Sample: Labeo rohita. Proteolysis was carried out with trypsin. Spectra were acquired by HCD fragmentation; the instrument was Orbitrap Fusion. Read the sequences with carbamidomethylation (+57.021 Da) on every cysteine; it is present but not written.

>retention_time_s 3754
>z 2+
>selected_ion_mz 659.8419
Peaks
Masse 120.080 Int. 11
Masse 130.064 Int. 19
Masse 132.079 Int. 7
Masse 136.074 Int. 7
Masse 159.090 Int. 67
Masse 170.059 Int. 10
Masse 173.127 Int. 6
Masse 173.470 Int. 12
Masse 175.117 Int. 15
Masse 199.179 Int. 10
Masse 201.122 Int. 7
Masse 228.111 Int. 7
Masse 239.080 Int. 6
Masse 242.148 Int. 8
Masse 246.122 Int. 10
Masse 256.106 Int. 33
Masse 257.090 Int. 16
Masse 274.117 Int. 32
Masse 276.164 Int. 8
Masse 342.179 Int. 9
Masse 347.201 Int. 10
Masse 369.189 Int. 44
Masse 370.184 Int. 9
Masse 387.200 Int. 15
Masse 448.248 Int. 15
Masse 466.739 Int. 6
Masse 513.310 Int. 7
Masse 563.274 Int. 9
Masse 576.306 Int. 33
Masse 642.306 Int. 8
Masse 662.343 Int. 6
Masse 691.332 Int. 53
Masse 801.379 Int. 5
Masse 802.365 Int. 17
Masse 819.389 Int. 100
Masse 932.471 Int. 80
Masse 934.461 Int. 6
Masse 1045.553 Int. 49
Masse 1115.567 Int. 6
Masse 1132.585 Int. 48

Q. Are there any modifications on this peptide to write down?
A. No modification to report.

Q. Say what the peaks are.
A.
  159.090 immonium W
  173.127 int(SL-CO)
  175.117 y1
  201.122 int(SL)
  242.148 int(LQ)
  246.122 a2
  256.106 b2-H2O
  274.117 b2
  276.164 y2
  347.201 y3
  369.189 b3-H2O
  387.200 b3
  448.248 y4
  466.739 y8^2+
  576.306 y5
  691.332 y6
  801.379 y7-H2O
  802.365 y7-NH3
  819.389 y7
  932.471 y8
  1045.553 y9
  1115.567 y10-NH3
  1132.585 y10

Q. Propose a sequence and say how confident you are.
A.
1) WSLLQDQTATR (99%)

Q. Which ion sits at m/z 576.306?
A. Ion: y5. m/z: 576.306. Corresponds to the last 5 residues (QTATR), charge 1+.

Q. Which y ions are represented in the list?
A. y1, y2, y3, y4, y5, y6, y7, y8, y9 and y10.

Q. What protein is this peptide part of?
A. Keratin, type II cytoskeletal 8 (H4Q32_015947, A0ABQ8LGT7), residues 202 to 212 (not unique: other genes encoding it, 1).